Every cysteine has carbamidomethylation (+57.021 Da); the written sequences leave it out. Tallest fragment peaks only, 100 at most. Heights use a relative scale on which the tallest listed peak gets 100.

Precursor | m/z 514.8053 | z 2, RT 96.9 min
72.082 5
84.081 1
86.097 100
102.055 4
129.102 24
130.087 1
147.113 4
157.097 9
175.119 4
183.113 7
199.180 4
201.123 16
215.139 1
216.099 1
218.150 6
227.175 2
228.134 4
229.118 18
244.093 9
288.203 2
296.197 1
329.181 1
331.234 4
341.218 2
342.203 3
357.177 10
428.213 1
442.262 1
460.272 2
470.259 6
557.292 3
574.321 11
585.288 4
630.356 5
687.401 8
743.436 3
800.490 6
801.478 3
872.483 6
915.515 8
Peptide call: IDLINEIAK (confidence 99%)
Modifications: none; Monoisotopic mass: 1027.5914 Da; Error: +4.6 ppm; Share of listed intensity explained: 83%; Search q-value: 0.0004; Observed mass: 1027.596 Da; Order taken from the database: none
Peaks accounted for: immonium K-NH3 at 84.081, immonium L/I at 86.097, immonium E at 102.055, y1-H2O at 129.102, y1-NH3 at 130.087, y1 at 147.113, internal LI-CO at 199.180, a2 at 201.123, internal NE-CO at 216.099, y2 at 218.150, internal LI at 227.175, internal IN at 228.134, b2 at 229.118, internal NE at 244.093, y3 at 331.234, internal LIN at 341.218, b3 at 342.203, internal INE at 357.177, internal NEIA at 428.213, y4-H2O at 442.262, y4 at 460.272, internal LINE at 470.259, y5-NH3 at 557.292, y5 at 574.321, y6 at 687.401, y7 at 800.490, y8 at 915.515

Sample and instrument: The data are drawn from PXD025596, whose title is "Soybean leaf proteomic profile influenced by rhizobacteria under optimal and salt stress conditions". The sample comes from Glycine max. Experimental condition: material: leaf; setting: growth chamber, vermiculite; time: 28 days after planting. The protein sample was treated with trypsin for digestion. The experiment used Q Exactive HF as its mass spectrometer.